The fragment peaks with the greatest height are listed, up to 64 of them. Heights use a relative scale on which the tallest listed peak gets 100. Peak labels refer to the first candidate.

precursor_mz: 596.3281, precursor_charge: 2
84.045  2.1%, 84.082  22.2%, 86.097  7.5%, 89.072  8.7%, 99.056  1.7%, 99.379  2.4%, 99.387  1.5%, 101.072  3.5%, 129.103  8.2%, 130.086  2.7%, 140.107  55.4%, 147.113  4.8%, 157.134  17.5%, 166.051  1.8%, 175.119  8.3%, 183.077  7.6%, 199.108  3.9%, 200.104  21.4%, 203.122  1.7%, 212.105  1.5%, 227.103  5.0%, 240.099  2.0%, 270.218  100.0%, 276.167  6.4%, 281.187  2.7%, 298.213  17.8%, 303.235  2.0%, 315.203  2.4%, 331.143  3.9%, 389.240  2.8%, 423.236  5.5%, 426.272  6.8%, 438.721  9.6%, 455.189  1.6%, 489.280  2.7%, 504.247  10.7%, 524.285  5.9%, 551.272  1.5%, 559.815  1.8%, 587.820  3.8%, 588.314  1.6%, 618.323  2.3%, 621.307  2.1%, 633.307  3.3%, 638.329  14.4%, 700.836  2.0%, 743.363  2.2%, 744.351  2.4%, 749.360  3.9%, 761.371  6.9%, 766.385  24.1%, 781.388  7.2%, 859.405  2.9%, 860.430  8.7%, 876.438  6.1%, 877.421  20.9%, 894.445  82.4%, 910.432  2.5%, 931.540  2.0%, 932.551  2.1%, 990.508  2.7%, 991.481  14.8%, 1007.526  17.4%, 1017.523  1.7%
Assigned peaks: imm(Q-NH3) at 84.05, imm(L/I) at 86.10, imm(Q) at 101.07, a1 at 157.13, y1 at 175.12, a2 at 270.22, y2 at 276.17, b2-NH3 at 281.19, b2 at 298.21, y3 at 423.24, b3 at 426.27, y7-H2O(2+) at 438.72, y4 at 524.29, precursor-NH3(2+) at 587.82, y5 at 638.33, y6-NH3 at 749.36, y6 at 766.39, y7-H2O at 876.44, y7-NH3 at 877.42, y7 at 894.45, y8-NH3 at 990.51, y8 at 1007.53
Putative peptide: K(prop)IQQNTFTR
Certainty: fairly high, 90%
Lower-ranked matches: none in contention
Monoisotopic mass: 1190.6408 Da
Share of listed intensity explained: 60%
Bond coverage: 8 of 8
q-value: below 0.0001
Neutral mass: 1190.642 Da
Order taken from the database: none

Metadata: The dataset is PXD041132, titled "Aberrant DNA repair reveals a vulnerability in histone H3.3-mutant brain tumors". The sample under study is from Homo sapiens. Conditions of this sample: strain: U2OS; material: cells (histone gel bands from total extract). The proteins were cleaved with trypsin. Which instrument and fragmentation? Q Exactive HF and HCD.